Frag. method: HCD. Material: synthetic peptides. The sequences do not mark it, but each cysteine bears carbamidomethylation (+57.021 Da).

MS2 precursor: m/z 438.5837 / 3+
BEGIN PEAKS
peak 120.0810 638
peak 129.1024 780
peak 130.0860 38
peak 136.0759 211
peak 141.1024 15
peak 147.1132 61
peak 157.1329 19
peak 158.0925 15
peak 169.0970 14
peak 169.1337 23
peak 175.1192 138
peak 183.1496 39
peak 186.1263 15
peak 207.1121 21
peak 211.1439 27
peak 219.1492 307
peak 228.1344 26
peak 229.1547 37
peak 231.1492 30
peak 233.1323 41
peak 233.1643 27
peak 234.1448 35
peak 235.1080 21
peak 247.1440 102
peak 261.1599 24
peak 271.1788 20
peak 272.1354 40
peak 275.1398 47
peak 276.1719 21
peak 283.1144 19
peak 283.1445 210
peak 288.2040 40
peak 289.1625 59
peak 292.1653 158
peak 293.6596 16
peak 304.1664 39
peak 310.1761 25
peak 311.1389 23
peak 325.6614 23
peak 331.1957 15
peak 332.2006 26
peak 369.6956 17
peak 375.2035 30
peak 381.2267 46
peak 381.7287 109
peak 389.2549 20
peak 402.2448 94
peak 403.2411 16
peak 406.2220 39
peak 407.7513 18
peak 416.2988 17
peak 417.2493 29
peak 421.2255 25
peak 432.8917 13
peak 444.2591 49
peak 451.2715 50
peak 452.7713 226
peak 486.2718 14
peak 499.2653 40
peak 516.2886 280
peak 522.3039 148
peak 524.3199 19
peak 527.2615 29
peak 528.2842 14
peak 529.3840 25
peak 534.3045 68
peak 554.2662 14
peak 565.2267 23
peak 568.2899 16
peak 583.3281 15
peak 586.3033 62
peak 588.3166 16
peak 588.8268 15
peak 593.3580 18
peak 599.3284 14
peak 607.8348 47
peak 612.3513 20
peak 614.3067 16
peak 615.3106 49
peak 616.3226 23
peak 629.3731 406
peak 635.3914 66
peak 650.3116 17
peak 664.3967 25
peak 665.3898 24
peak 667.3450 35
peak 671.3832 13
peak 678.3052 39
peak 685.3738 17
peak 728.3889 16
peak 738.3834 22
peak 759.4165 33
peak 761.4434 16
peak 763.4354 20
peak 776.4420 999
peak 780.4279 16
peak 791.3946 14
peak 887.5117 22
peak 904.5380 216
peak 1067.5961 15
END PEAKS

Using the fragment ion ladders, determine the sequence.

A neutral mass of 1312.729 Da follows from the precursor at m/z 438.5837 with charge 3+.

y ladder as read from the C-terminus, with water plus a proton (19.018) as the base:
y1 175.1192: +156.1014 = R
y2 289.1625: +114.0433 = N
y3 402.2448: +113.0823 = L/I
y4 516.2886: +114.0438 = N
y5 629.3731: +113.0845 = L/I
y6 776.4420: +147.0689 = F
y7 904.5380: +128.0960 = K
y8 1067.5961: +163.0581 = Y
From the end of the y ladder to the whole peptide (MH+): 246.14 = perhaps F + V (order unknown)

The b series is read from the N-terminus and starts from a proton (1.007):
b2 247.1440: +246.1367 = perhaps F + V (order unknown)
b ion 685.3738: +438.2298 = an unread stretch

Together the steps give <gap 246.1367>YKFLNLNR, with each open stretch written as its mass. Each L may be isoleucine.

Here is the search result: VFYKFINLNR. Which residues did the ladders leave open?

246.1367 = VF (calculated 246.137)
Whole peptide: calculated 1312.729 Da, measured 1312.729.

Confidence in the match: 99%
Marked peaks:
m/z 120.08: imm(F)
m/z 136.08: imm(Y)
m/z 158.09: y1-NH3
m/z 175.12: y1
m/z 219.15: a2
m/z 228.13: internal IN
m/z 233.16: internal FI-CO
m/z 247.14: b2
m/z 261.16: internal FI
m/z 272.14: y2-NH3
m/z 276.17: internal KF
m/z 283.14: internal FY-CO
m/z 289.16: y2
m/z 292.17: internal YK
m/z 311.14: internal FY
m/z 375.20: internal FIN
m/z 389.25: internal KFI
m/z 402.24: y3
m/z 444.26: y7-NH3 2+
m/z 452.77: y7 2+
m/z 499.27: y4-NH3
m/z 516.29: y4
m/z 534.30: y8 2+
m/z 586.30: internal FYKF
m/z 599.33: y9-NH3 2+
m/z 607.83: y9 2+
m/z 612.35: y5-NH3
m/z 629.37: y5
m/z 685.37: b5
m/z 759.42: y6-NH3
m/z 776.44: y6
m/z 887.51: y7-NH3
m/z 904.54: y7
m/z 1067.60: y8